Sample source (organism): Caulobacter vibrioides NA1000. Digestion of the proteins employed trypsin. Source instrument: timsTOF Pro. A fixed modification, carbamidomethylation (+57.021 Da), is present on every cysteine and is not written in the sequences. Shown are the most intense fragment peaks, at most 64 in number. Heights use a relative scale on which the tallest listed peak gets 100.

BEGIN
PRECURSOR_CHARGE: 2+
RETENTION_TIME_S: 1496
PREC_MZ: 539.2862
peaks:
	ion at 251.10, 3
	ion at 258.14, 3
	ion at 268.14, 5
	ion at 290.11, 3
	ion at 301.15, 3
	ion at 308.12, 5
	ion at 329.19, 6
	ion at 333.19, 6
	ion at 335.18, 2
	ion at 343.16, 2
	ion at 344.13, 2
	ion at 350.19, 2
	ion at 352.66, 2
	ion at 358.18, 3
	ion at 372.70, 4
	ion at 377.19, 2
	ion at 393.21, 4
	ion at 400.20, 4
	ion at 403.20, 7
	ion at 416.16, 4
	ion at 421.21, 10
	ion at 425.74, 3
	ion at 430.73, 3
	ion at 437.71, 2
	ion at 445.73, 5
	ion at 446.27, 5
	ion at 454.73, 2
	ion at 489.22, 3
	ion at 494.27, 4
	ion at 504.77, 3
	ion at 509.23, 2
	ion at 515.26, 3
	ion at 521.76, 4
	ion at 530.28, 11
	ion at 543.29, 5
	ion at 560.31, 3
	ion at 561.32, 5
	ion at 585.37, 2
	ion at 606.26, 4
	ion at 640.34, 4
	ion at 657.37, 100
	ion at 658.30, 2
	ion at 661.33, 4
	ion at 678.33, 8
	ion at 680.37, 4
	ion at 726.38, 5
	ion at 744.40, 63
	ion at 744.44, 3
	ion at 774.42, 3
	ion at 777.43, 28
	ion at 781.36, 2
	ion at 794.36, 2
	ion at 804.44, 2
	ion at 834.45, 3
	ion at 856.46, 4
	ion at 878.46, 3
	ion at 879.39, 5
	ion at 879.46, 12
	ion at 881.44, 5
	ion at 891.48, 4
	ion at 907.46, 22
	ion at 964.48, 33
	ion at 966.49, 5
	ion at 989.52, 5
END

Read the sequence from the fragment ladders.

For precursor m/z 539.2862 and charge 2+: neutral mass 1076.558 Da.

y series from the C-terminal end, starting value H2O + H+ (19.018):
y(n) 333.19: +314.17 = possibly K + W (order not shown)
y(n) 446.27: +113.08 = L/I
y(n) 560.31: +114.04 = N
y(n) 657.37: +97.06 = P
y(n) 744.40: +87.03 = S
y(n) 907.46: +163.06 = Y
y(n) 964.48: +57.02 = G
From the last y ion up to MH+: 113.09 = L/I

Reading, N- to C-terminus: LGYSPNL<gap 314.17> (unresolved stretches are given as masses). Each L may be isoleucine.

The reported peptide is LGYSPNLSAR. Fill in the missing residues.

314.17 Da is SAR, whose residues add up to 314.170.
The whole peptide comes to 1076.561 Da, against 1076.558 measured.

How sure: 99%
Assigned peaks:
| m/z | ion |
|---|---|
| 308.12 | int. GYS |
| 329.19 | y6 2+ |
| 333.19 | y3 |
| 372.70 | y7 2+ |
| 403.20 | b4-H2O |
| 421.21 | b4 |
| 445.73 | y8-NH3 2+ |
| 446.27 | y4 |
| 530.28 | parent-H2O 2+ |
| 543.29 | y5-NH3 |
| 560.31 | y5 |
| 640.34 | y6-NH3 |
| 657.37 | y6 |
| 726.38 | y7-H2O |
| 744.40 | y7 |
| 907.46 | y8 |
| 964.48 | y9 |